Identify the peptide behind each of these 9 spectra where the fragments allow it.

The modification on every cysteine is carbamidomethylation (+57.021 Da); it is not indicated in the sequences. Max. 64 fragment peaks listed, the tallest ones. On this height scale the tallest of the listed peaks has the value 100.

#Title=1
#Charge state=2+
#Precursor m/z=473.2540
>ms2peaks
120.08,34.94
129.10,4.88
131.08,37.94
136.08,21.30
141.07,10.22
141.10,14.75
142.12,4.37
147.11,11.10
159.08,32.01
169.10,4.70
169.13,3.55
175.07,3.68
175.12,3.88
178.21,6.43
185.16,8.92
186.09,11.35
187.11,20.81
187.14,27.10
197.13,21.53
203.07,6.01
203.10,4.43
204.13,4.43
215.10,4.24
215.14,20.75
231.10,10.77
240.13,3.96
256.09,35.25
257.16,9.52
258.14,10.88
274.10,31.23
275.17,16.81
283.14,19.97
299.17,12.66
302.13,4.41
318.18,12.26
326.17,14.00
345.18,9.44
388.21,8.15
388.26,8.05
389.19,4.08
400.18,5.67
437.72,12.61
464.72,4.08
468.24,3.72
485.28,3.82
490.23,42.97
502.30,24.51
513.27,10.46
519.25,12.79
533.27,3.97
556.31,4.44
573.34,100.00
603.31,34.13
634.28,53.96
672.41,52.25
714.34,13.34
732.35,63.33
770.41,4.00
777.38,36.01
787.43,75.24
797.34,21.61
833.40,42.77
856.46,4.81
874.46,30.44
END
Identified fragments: 147.11 (y1 +K) | 275.17 (y2 +Q) | 502.30 (y4 +NL) | 573.34 (y5 +A) | 672.41 (y6 +V) | 787.43 (y7 +D) | 874.46 (y8 +S) | 159.08 (b2 +AS) | 274.10 (b3 +D) | 129.10 (y1-H2O) | 257.16 (y2-H2O) | 258.14 (y2-NH3) | 485.28 (y4-NH3) | 556.31 (y5-NH3) | 770.41 (y7-NH3) | 856.46 (y8-H2O) | 141.07 (b2-H2O) | 256.09 (b3-H2O) | 131.08 (a2) | 175.07 (internal-SD-CO) | 186.09 (internal-AN) | 187.11 (internal-DV-CO) | 203.07 (internal-SD) | 215.10 (internal-DV) | 299.17 (internal-ANL) | 400.18 (internal-DVAN)
Candidate sequences:
- ASDVANLQK: 0.99
Modified residues: none | From protein: Uncharacterized protein LOC113495719 (LOC113495719, A0A7E5VQ18) | Measured neutral mass: 944.493 Da

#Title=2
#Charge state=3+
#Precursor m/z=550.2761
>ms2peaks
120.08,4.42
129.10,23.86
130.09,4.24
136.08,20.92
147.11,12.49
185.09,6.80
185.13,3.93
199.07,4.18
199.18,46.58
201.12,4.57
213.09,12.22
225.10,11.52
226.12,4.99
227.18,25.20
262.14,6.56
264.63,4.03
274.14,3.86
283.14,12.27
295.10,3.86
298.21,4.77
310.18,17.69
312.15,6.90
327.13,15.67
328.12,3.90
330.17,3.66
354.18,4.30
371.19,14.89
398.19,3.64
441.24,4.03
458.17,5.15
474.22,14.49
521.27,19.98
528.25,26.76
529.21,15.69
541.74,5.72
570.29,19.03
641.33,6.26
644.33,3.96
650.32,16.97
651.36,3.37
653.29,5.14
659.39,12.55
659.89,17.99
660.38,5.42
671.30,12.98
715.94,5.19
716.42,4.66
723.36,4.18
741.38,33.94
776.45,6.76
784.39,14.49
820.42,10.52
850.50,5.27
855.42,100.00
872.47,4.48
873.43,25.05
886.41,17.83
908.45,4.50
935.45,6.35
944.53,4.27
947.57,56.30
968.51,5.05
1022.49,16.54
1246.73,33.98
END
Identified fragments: 147.11 (y1 +K) | 262.14 (y2 +D) | 474.22 (y4 +PD) | 644.33 (y6 +GL) | 741.38 (y7 +P) | 371.19 (y7^2) | 225.10 (b2 +HS) | 283.14 (b5^2 +PDK) | 398.19 (b7^2 +TE) | 908.45 (b8 +L) | 129.10 (y1-H2O) | 130.09 (y1-NH3) | 274.14 (b5-H2O^2)
Candidate sequences:
- HSPDKTELPGLPDDK: 0.95
Modified residues: none | From protein: Yemanuclein (LOC113503110, A0A7E5WJ56) | Measured neutral mass: 1647.806 Da

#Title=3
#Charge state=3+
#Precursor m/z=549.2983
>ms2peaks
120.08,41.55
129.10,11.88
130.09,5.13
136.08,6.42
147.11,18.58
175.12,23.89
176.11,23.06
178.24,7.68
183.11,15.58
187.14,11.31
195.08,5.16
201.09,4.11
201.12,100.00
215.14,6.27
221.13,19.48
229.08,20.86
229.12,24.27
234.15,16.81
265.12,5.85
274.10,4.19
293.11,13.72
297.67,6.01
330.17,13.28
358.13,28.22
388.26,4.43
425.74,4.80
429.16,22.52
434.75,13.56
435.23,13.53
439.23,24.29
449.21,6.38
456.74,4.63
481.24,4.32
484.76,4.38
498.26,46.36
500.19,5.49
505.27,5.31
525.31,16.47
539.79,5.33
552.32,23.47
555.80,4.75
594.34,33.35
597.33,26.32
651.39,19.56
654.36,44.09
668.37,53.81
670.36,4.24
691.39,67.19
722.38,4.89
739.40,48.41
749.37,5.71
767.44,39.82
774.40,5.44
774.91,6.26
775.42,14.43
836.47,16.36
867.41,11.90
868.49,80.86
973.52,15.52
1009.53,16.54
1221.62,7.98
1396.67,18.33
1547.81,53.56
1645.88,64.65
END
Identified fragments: -
Candidate sequences: not identified
Measured neutral mass: 1644.873 Da

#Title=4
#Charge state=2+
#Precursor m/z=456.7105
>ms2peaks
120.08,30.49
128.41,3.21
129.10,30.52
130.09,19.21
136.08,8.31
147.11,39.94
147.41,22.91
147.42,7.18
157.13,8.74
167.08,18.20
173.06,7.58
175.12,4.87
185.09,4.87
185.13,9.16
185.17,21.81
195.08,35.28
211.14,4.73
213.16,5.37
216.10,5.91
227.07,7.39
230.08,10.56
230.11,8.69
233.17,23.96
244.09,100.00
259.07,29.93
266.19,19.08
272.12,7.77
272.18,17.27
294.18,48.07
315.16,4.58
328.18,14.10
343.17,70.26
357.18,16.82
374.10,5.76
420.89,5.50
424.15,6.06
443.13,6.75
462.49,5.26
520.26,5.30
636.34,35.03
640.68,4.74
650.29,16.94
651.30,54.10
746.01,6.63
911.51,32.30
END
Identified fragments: -
Candidate sequences: unidentified
Measured neutral mass: 911.406 Da

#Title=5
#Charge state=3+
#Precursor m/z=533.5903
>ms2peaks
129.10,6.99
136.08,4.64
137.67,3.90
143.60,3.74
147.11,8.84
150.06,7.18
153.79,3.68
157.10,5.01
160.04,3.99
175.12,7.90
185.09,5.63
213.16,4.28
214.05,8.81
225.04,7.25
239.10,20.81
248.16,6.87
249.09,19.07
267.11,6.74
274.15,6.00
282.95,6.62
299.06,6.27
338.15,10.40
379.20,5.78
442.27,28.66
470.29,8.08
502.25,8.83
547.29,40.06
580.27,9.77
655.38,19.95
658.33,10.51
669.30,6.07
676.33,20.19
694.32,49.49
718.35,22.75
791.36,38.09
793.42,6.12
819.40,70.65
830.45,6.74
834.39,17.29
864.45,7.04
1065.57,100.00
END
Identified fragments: -
Candidate sequences: unidentified
Measured neutral mass: 1597.749 Da

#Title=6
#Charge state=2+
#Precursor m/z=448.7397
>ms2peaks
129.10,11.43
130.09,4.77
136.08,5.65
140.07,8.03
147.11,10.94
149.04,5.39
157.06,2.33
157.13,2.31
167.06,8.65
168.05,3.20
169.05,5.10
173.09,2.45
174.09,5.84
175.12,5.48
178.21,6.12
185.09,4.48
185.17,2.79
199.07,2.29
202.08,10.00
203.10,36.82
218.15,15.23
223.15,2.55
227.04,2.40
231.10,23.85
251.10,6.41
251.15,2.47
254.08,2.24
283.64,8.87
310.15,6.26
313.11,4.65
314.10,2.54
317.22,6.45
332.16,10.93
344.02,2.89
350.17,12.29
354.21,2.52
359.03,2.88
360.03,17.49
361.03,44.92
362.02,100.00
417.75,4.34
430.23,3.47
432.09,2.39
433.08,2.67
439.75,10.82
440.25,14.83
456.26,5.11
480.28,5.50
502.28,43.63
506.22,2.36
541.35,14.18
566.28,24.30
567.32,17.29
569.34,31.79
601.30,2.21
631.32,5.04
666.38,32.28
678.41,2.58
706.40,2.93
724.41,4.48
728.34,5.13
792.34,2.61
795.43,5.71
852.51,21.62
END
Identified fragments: 147.11 (y1 +K) | 218.15 (y2 +A) | 317.22 (y3 +V) | 480.28 (y4 +Y) | 567.32 (y5 +S) | 666.38 (y6 +V) | 795.43 (y7 +E) | 231.10 (b2 +TE) | 129.10 (y1-H2O) | 130.09 (y1-NH3) | 203.10 (a2) | 332.16 (internal-VSY-H2O) | 350.17 (internal-VSY) | 136.08 (imm Y)
Candidate sequences:
- TEVSYVAK: 0.98
Modified residues: none | Measured neutral mass: 895.465 Da

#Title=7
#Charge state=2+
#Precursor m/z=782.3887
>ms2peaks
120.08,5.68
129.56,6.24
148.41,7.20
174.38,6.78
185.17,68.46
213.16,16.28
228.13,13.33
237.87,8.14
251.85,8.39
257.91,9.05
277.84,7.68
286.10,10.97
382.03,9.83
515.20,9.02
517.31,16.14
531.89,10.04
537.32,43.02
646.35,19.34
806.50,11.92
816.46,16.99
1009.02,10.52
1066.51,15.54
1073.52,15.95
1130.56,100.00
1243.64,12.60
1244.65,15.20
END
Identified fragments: -
Candidate sequences: unknown
Measured neutral mass: 1562.763 Da

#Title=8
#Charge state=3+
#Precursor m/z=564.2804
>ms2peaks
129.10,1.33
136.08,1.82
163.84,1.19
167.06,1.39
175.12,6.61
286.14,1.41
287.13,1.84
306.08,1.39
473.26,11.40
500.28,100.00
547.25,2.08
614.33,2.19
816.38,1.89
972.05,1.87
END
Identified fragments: 175.12 (y1 +R) | 500.28 (y4 +VEP)
Candidate sequences:
- KQALSM[+15.9949]CNIEVEPR: 0.35
- SGKAEGLTDELQTADR: 0.05
Measured neutral mass: 1689.819 Da

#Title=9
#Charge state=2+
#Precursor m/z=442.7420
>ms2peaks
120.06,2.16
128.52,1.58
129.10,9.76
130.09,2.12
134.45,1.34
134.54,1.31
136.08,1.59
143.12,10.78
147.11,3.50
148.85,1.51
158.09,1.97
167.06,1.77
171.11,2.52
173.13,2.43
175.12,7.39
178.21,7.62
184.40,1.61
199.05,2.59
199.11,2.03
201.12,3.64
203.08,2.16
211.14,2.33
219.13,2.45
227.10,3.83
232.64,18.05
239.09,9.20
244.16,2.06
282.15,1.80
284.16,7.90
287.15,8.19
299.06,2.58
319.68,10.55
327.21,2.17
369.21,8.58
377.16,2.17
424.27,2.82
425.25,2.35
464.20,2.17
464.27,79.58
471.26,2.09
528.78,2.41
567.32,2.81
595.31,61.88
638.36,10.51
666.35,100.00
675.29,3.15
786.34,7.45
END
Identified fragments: 120.06 (y1 +T) | 219.13 (y2 +V) | 327.21 (b3 +RLG) | 464.27 (b4 +H) | 232.64 (b4^2) | 595.31 (b5 +M) | 666.35 (b6 +A) | 201.12 (y2-H2O) | 567.32 (a5) | 143.12 (internal-LG-CO) | 171.11 (internal-LG) | 203.08 (internal-MA)
Candidate sequences:
- RLGHMAVT: 0.75
Measured neutral mass: 883.469 Da

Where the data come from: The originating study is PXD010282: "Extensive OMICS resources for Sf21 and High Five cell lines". Organisms in this study: Spodoptera frugiperda and Trichoplusia ni. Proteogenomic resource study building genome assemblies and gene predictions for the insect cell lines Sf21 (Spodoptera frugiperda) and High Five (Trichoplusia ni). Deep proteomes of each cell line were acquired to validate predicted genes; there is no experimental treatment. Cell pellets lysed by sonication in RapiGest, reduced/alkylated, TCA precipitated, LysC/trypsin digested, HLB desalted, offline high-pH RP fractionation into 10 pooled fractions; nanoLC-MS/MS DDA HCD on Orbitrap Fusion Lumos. Proteolysis was carried out with trypsin. Fragments with a clear isotope pattern were recalculated as singly charged ions.